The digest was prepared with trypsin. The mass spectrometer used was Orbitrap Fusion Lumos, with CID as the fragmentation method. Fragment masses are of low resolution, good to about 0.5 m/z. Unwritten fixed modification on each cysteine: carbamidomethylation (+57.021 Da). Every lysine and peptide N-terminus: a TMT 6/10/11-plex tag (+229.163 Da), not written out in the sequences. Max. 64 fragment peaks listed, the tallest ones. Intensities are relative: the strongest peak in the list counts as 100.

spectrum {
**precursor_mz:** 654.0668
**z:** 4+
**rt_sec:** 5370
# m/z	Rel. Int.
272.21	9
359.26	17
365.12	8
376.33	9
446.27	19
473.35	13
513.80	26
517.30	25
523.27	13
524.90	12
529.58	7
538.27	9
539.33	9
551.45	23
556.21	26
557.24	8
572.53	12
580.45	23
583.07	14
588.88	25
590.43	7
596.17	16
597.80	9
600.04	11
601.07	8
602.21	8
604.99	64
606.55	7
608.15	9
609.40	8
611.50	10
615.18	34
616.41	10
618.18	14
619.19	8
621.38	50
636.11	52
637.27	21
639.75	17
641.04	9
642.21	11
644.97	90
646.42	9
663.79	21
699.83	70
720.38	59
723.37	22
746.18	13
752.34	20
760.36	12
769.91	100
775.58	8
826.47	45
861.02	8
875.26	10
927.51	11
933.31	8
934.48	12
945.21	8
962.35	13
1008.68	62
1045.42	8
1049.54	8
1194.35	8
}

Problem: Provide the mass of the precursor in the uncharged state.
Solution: Applying (m/z − 1.00728) × 4 yields 2612.238 Da.

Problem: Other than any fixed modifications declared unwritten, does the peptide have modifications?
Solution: Yes, the peptide carries phosphorylation on T4 and phosphorylation on S6.

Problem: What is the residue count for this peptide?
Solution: It has 21 residues.

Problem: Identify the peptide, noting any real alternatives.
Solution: GRLT[+79.9663]PS[+79.9663]PDIIVLSDNEASSPR [99%]

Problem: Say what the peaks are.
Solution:
272.21	y2
359.26	y3
446.27	y4
517.30	y5
538.27	y10++ or b3-H2O
539.33	b3-NH3
556.21	b3
557.24	b3 iso1
615.18	b9-H3PO4++
646.42	y6
663.79	b9++
720.38	b10++
760.36	y7
769.91	b11++
826.47	b12++
861.02	b13-H2O++
875.26	y8
927.51	b14++
962.35	y9

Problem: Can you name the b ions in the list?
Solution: b3, b9, b10, b11, b12 and b14.

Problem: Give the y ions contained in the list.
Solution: y2, y3, y4, y5, y6, y7, y8 and y9.

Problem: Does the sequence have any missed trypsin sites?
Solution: 1 skipped, after R2.

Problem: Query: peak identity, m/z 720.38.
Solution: The annotation at m/z 720.38 is b10++, which stands for the first 10 residues (GRLTPSPDII), charge 2+.